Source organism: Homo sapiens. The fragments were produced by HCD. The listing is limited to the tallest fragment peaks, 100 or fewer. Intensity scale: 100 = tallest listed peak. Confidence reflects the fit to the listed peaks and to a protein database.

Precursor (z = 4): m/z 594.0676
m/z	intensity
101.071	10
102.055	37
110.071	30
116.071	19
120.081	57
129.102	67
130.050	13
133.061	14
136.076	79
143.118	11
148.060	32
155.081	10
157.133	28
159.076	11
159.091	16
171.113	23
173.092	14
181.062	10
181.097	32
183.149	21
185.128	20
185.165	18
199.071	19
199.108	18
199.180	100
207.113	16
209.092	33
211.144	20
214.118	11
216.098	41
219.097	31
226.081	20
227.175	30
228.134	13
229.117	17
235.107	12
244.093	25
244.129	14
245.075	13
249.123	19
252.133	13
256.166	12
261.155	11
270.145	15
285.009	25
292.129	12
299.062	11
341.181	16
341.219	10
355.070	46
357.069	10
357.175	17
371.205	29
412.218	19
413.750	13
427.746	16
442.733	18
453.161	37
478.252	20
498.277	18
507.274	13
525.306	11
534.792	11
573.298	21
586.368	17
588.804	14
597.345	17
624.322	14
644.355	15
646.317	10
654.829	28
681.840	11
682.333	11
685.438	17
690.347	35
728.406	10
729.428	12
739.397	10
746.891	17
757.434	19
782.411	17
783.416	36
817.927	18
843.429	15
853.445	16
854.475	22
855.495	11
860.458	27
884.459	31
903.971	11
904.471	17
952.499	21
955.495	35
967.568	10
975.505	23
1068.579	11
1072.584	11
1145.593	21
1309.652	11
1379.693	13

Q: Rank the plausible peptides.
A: {"IINEPTAAAIAYGLDKREGEKN": "very strong, 99%"}

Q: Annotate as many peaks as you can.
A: immonium E at 102.055 | y1 at 133.061 | immonium Y at 136.076 | a2 at 199.180 | internal AAA at 214.118 | b2 at 227.175 | y2-NH3 at 244.129 | internal PTA-H2O at 252.133 | internal AAI at 256.166 | y2 at 261.155 | internal PTA at 270.145 | internal AYG at 292.129 | internal PTAA at 341.181 | b3 at 341.219 | internal INE at 357.175 | internal PTAAA at 412.218 | internal PTAAAI at 525.306 | y10++ at 573.298 | y11-NH3++ at 646.317 | y11++ at 654.829 | y12-NH3++ at 681.840 | y12++ at 690.347 | b7 at 739.397 | y13++ at 746.891 | y14++ at 782.411 | y15++ at 817.927 | y7-NH3 at 843.429 | y16++ at 853.445 | y7 at 860.458 | y17++ at 903.971 | y17++ M+1 at 904.471 | y18++ at 952.499 | b18-NH3++ at 955.495 | y10 at 1145.593 | y12 at 1379.693

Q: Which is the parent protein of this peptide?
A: Endoplasmic reticulum chaperone BiP (HSPA5, P11021), residues 198 to 219.

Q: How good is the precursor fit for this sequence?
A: The expected m/z is 594.0657, making the error +3.2 ppm.